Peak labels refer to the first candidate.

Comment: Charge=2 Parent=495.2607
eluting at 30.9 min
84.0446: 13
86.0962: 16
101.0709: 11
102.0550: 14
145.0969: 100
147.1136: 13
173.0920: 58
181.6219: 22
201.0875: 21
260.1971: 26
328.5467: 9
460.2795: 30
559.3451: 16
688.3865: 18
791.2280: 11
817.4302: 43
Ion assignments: 84.04 = imm(E-H2O) | 86.10 = imm(L/I) | 102.06 = imm(E) | 145.10 = a2 | 147.11 = y1 | 173.09 = b2 | 201.09 = int AE | 260.20 = y2 | 460.28 = y4 | 559.35 = y5 | 688.39 = y6 | 817.43 = y7
Candidate sequences:
1. TAEEVAELK (prob. 0.99)
Chemical formula: C42H72N10O17; Calculated mass: 988.5077 Da; Mass error: -0.9 ppm; Share of listed intensity explained: 87%; Backbone bonds with an ion: 6 of 8

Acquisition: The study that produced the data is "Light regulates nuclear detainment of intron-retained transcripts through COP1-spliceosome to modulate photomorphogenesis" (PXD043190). Origin (species): Arabidopsis thaliana. Proteins were proteolysed with trypsin. The instrument in this experiment was Orbitrap Fusion; ions were fragmented by HCD.